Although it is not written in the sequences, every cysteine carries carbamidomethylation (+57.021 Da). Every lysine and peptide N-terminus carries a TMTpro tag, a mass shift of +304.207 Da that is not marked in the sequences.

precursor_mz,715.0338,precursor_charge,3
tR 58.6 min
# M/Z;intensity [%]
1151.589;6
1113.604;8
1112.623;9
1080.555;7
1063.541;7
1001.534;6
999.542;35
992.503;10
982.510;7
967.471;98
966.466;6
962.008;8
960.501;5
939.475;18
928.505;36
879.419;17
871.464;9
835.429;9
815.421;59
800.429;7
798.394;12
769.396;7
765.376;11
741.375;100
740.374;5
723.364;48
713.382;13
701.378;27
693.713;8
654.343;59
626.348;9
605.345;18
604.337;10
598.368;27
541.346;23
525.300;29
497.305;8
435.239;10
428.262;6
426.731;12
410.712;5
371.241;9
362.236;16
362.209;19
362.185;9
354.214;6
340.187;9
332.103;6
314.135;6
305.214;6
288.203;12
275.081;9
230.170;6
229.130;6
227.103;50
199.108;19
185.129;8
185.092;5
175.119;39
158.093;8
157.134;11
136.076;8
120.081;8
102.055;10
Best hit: GYESPEIALNCGIM[Oxidation]LR
Certainty: near certain
Chemical formula: C86[13C]7H152N22[15N]2O29S2
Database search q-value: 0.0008
From protein: Calcium-binding protein 39 (CAB39, Q9Y376)
Position in protein: 133-148
Residues the ladder does not order: P5-E6, G12-I13
Labelled peaks:
ion	m/z
immonium E	102.055
immonium Y	136.076
internal-IA-CO	157.134
y1-NH3	158.093
y1	175.119
internal-SP	185.092
internal-IA	185.129
internal-PE-CO	199.108
internal-PE	227.103
internal-NC	275.081
y2	288.203
intact tag	305.214
internal-ESP	314.135
internal-NCG	332.103
internal-PEI	340.187
b1	362.236
y3-CH4SO	371.241
y3	435.239
a2	497.305
b2	525.300
y5-CH4SO	541.346
y5	605.345
a3	626.348
b3	654.343
y6-CH4SO	701.378
a4	713.382
b4-H2O	723.364
b4	741.375
y6	765.376
y7-CH4SO	815.421
y7	879.419
y8-CH4SO	928.505
a6	939.475
b6	967.471
y8	992.503
y9-CH4SO	999.542
y9	1063.541
b7	1080.555
y10-CH4SO	1112.623
b8	1151.589

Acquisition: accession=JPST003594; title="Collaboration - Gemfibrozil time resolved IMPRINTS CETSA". The sample was prepared from Homo sapiens. Sample conditions: strain: PC3; fraction: 7. The digest was prepared with trypsin. Instrument and fragmentation method: Q Exactive, HCD.